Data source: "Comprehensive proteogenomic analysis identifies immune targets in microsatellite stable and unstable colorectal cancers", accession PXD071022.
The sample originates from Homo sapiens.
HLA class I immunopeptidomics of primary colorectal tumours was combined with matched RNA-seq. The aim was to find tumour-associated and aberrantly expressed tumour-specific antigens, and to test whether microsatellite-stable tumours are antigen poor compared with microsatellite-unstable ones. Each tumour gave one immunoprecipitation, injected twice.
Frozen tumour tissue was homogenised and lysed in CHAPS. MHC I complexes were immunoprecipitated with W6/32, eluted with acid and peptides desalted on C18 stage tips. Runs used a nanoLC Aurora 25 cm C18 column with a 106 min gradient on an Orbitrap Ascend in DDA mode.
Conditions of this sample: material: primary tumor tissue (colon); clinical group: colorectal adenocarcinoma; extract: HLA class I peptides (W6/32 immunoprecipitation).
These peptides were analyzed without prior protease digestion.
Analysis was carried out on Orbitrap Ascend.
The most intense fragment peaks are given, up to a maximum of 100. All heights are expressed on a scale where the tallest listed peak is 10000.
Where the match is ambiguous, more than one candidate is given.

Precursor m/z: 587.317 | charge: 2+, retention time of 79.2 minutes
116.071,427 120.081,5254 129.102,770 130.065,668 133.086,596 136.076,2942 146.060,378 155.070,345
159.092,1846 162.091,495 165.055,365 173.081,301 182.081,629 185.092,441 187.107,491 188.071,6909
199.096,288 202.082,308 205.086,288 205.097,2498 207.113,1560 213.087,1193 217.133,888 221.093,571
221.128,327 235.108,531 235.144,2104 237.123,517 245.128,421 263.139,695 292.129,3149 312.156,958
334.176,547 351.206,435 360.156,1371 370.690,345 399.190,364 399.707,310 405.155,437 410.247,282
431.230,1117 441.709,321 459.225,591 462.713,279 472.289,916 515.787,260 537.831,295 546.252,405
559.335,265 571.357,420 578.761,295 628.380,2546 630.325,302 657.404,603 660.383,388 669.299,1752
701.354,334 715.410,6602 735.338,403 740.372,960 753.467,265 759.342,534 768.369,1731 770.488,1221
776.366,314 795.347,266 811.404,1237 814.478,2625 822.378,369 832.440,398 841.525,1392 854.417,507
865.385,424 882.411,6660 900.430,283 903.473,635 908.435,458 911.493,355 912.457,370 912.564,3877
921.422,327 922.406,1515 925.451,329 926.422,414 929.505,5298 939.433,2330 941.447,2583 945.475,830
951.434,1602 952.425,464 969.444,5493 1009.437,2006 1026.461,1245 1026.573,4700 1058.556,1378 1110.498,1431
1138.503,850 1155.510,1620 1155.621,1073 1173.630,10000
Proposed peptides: {"FPDVSGVSRIP": "very high"}
Elemental formula: C53H84N14O16
Calculated mass: 1172.6190 Da
Share of listed intensity explained: 32%
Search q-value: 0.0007
Protein: HEPACAM family member 2 (HEPACAM2, A8MVW5)
Location: 417-427
Taxon: Homo sapiens
Labelled peaks:
- 116.07: y1
- 120.08: imm. F
- 217.13: a2
- 245.13: b2
- 312.16: internal-PDV
- 360.16: b3
- 399.19: internal-PDVS
- 431.23: a4
- 459.23: b4
- 472.29: y4
- 546.25: b5
- 571.36: y5
- 628.38: y6
- 715.41: y7
- 814.48: y8
- 911.49: y9-H2O
- 929.51: y9
- 945.48: b9
- 1058.56: b10
- 1173.63: prec
Looks chimeric with: FSYRDVNSW, charge 2, m/z 587.27; its peaks: y1 205.10, b2 235.11, y2 292.13, b5 669.30, b6 768.37, y6 776.37, b7 882.41, y7 939.43, b8 969.44, y8 1026.46